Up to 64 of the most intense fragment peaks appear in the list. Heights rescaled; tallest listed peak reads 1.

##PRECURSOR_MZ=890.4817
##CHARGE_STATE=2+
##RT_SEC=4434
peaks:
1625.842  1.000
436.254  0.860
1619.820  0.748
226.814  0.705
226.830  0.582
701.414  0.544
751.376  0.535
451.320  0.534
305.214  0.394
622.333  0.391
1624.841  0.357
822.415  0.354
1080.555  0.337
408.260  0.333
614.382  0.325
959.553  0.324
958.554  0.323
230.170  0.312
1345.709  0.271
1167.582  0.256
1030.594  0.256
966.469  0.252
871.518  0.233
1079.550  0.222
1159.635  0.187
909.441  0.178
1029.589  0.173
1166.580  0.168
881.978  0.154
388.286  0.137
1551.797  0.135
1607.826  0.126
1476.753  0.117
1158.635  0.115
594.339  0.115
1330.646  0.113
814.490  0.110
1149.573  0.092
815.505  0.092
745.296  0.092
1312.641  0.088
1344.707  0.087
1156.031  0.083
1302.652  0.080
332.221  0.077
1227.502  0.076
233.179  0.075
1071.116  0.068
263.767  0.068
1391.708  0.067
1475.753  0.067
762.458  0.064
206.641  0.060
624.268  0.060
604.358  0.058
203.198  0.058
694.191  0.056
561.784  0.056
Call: [TMTpro]-MWEASGLSYK[TMTpro]
How sure: near certain
Modified residues: a TMTpro tag on the N-terminus and a TMTpro tag on K10; Molecular formula: C69[13C]14H128N14[15N]4O22S; Monoisotopic mass: 1778.9522 Da; Error: -1.9 ppm; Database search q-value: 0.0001; From protein: D-alanine--D-alanine ligase (ddl, Q6MQ94); Location: 330-339; Precursor neutral mass: 1778.949 Da
Peak labels: 305.214 -> cleaved tag, 408.260 -> a1, 436.254 -> b1, 451.320 -> y1, 594.339 -> a2, 614.382 -> y2, 622.333 -> b2, 701.414 -> y3, 751.376 -> b3, 814.490 -> y4, 822.415 -> b4, 871.518 -> y5, 909.441 -> b5, 958.554 -> y6, 959.553 -> y6 iso1, 966.469 -> b6, 1029.589 -> y7, 1079.550 -> b7, 1158.635 -> y8, 1166.580 -> b8, 1344.707 -> y9

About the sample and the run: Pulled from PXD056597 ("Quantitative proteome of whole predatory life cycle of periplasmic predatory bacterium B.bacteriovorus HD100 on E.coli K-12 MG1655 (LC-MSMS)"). The sample comes from Bdellovibrio bacteriovorus HD100. The sample: strain: HD100 and K-12 MG1655; material: cell pellet; genotype: wild type; medium: Ca/HEPES buffer. Proteolytic enzyme: trypsin. For these measurements the instrument was Orbitrap Fusion Lumos.